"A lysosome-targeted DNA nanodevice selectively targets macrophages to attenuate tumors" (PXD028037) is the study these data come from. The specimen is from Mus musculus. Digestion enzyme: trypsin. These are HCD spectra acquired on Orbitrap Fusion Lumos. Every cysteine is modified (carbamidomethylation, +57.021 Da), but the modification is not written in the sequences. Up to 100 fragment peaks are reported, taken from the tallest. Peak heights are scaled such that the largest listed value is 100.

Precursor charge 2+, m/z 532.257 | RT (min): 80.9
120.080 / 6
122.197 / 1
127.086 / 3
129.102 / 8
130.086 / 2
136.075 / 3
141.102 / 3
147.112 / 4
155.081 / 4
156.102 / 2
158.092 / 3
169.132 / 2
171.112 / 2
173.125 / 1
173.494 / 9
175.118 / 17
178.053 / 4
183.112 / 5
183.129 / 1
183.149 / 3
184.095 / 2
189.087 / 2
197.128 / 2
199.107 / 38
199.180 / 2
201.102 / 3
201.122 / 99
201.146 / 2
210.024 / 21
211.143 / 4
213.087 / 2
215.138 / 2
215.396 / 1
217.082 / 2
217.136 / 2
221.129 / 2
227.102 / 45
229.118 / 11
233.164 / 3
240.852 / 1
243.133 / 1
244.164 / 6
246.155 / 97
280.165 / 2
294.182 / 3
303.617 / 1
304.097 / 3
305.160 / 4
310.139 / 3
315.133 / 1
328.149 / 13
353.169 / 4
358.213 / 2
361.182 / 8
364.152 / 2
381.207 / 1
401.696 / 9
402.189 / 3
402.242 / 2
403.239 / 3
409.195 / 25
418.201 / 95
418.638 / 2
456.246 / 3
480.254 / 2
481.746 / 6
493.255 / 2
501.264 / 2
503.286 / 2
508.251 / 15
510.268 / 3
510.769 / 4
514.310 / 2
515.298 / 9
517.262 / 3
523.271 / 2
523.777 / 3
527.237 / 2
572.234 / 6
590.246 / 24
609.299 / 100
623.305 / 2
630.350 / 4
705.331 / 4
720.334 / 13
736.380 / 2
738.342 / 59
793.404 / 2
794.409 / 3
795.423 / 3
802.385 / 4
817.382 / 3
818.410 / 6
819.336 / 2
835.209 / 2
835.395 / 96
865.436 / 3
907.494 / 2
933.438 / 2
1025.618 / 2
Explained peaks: {"y1": 175.118, "y2": 246.155, "y3": 361.182, "y4": 508.251, "y5": 609.299, "y6": 738.342, "y7": 835.395, "y7^2": 418.201, "b2": 229.118, "y1-NH3": 158.092, "y6-H2O": 720.334, "y7-H2O": 817.382, "y7-H2O^2": 409.195, "a2": 201.122, "int. LP-CO": 183.149, "int. PE-CO": 199.107, "int. LP": 211.143, "int. PE": 227.102, "int. PET-H2O": 310.139, "int. PET": 328.149, "int. TFD": 364.152, "int. PETFD": 590.246, "imm. F": 120.080}
Best match: DLPETFDAR
Confidence in the match: firm, 99%
Modified residues: none | Formula: C46H70N12O17 | Theoretical neutral mass: 1062.4982 Da | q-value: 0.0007 | Measured neutral mass: 1062.499 Da